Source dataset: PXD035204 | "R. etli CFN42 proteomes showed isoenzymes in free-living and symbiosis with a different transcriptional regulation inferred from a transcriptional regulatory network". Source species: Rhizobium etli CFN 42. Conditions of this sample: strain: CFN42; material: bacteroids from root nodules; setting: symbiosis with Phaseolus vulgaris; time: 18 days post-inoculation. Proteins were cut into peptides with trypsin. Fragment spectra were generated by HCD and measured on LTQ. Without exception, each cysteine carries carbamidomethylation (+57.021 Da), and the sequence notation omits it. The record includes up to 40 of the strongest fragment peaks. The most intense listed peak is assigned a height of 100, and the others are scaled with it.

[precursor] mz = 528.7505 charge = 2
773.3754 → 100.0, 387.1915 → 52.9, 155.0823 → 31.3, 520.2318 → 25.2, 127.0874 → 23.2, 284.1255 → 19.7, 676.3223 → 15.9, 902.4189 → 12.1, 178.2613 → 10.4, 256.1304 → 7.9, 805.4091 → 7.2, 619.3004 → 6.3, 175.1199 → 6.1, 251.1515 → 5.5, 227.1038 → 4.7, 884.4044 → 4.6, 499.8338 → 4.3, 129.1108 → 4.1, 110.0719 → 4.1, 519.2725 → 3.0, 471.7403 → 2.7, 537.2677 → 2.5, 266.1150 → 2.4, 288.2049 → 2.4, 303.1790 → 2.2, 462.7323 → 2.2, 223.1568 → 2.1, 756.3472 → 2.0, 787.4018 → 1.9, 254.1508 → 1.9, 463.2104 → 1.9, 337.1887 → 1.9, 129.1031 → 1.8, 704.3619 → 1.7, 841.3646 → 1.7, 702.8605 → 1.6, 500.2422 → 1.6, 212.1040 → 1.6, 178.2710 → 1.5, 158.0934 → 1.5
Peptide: GPEPGVGCAGR (very strong)
Theoretical neutral mass: 1055.4818 Da
Precursor mass error: +4.4 ppm
Matched intensity: 84%
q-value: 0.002
Measured neutral mass: 1055.486 Da
Explained peaks: 175.1199 (y1), 303.1790 (y3), 463.2104 (y4), 520.2318 (y5), 619.3004 (y6), 676.3223 (y7), 773.3754 (y8), 387.1915 (y8^2), 902.4189 (y9), 500.2422 (y10^2), 155.0823 (b2), 284.1255 (b3), 537.2677 (b6), 158.0934 (y1-NH3), 756.3472 (y8-NH3), 884.4044 (y9-H2O), 266.1150 (b3-H2O), 127.0874 (a2), 256.1304 (a3), 227.1038 (int. PE), 254.1508 (int. PGV)